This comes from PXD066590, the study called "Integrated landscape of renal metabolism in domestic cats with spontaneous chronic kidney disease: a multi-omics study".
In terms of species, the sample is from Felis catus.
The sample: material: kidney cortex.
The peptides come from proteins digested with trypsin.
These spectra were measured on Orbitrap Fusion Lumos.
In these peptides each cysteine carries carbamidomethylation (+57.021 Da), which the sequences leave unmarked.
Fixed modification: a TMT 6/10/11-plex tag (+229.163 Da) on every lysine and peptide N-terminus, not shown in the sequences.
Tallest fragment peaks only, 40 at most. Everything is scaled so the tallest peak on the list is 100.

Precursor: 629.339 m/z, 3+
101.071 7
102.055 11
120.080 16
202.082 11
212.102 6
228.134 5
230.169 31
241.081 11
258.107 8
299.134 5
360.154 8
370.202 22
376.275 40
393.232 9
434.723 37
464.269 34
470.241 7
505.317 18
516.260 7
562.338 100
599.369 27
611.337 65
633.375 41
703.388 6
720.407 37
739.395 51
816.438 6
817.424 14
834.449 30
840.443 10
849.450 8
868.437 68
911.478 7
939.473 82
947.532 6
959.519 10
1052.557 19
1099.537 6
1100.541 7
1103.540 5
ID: YAFQEALNSAGEK, very strong, 99%
Formula: C79[13C]8H134N18[15N]2O26 | Calculated monoisotopic mass: 1884.9987 Da | Matched intensity: 81% | Species: Felis catus | Order not fixed by the main ion series: none
Fragment assignments:
- imm. Q, 101.071
- imm. E, 102.055
- imm. F, 120.080
- internal-NS, 202.082
- internal-LN, 228.134
- intact tag, 230.169
- internal-QE, 258.107
- y_1, 376.275
- b_1, 393.232
- b_2, 464.269
- y_2, 505.317
- y_3, 562.338
- b_3, 611.337
- y_4, 633.375
- y_5, 720.407
- b_4, 739.395
- y_6-18, 816.438
- y_6-17, 817.424
- y_6, 834.449
- a_5, 840.443
- b_5, 868.437
- a_6, 911.478
- b_6, 939.473
- y_7, 947.532
- b_7, 1052.557